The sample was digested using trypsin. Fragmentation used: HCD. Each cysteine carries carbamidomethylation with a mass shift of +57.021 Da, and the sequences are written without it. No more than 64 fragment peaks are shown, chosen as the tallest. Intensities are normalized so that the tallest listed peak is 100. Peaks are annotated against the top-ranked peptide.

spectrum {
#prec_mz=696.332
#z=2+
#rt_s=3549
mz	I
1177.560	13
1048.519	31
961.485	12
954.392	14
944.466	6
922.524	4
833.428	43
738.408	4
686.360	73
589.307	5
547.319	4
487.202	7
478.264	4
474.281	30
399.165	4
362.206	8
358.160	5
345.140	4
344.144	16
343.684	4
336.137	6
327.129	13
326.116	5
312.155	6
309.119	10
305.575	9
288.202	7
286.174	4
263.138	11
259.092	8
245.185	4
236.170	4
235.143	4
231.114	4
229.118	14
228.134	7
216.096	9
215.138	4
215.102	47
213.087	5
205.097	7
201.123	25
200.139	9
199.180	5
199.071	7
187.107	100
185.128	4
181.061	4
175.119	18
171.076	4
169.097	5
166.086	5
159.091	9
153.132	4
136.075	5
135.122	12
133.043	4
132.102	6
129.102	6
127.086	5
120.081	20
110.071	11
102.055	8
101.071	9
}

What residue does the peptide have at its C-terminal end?
Arginine (R)

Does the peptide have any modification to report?
Negative.

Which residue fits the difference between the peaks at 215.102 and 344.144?
Observed 129.042, residue mass 129.043, matched to glutamate (E).

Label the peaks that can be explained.
175.119	y1
288.202	y2
474.281	y3
589.307	y4
686.360	y5
343.684	y5²⁺
833.428	y6
961.485	y7
1048.519	y8
1177.560	y9
215.102	b2
344.144	b3
944.466	y7-NH3
187.107	a2
201.123	internal VE-CO
213.087	internal PD
216.096	internal SQ
229.118	internal VE
327.129	internal ESQ-H2O
345.140	internal ESQ
399.165	internal PDW
101.071	Imm-Q
102.055	Imm-E
120.081	Imm-F
159.091	Imm-W

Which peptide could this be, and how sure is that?
DVESQFPDWIR
Estimated confidence: 0.99

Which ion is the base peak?
m/z 187.107 is a2: the first 2 residues (DV), charge 1+, minus CO.

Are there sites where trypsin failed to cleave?
It has none.

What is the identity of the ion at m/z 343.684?
m/z 343.684 corresponds to y5²⁺, i.e. the last 5 residues (PDWIR), charge 2+.